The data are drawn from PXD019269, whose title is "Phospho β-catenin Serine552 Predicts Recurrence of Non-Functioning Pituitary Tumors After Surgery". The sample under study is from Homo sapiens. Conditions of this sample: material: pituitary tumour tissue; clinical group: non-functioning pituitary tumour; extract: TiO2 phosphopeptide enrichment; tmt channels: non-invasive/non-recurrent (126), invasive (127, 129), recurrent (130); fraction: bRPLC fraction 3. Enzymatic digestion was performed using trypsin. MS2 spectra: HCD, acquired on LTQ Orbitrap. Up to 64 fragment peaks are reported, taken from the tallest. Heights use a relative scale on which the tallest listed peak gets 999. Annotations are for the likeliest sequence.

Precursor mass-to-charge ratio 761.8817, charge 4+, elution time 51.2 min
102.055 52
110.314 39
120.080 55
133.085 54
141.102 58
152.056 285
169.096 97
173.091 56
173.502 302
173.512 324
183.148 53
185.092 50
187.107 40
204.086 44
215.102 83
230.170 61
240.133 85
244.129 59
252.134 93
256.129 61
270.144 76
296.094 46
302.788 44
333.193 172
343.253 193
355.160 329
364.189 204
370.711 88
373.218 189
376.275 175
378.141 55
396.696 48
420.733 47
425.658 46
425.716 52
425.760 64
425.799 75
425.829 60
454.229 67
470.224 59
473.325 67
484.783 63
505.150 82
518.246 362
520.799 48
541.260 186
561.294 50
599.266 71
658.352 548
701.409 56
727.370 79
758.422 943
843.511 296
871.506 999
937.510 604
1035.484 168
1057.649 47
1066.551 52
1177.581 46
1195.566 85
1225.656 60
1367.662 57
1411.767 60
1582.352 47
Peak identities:
mz,ion
373.218,y3 +PTR
561.294,y5 +ST
658.352,y6 +P
1035.484,y9 +PLS(ph)
518.246,y9 2+
343.253,b1 +(tmt)-L
758.422,b6
871.506,b7 +L
1225.656,b11
1411.767,b13 +VS
727.370,y7-H3PO4
364.189,y7-H3PO4 2+
420.733,y8-H3PO4 2+
937.510,y9-H3PO4
1066.551,y10-H3PO4
843.511,a7
141.102,internal-PA-CO
169.096,internal-PA
173.091,internal-AT
185.092,internal-PS
187.107,internal-VS
215.102,internal-DV
240.133,internal-PAA
244.129,internal-ATA
252.134,internal-PAT-H2O
256.129,internal-SPA
270.144,internal-PAT
355.160,internal-PAAD
378.141,internal-PLS(ph)
454.229,internal-PAADV
470.224,internal-PATAE
541.260,internal-PAADVS
599.266,internal-PATAEE
102.055,immonium E
230.170,tag ion
Best match: (tmt)-LPSSSGLPAADVSPATAEEPLS(ph)PSTPTR (prob. 99%)
PTMs: a TMT 6/10/11-plex tag on the N-terminus and phosphorylation on S22; Monoisotopic mass: 3043.4954 Da; Precursor error: +0.8 ppm; Source protein: Zinc finger ZZ-type and EF-hand domain-containing protein 1 (ZZEF1, O43149); Residues: 1497-1524; Protein's organism: Homo sapiens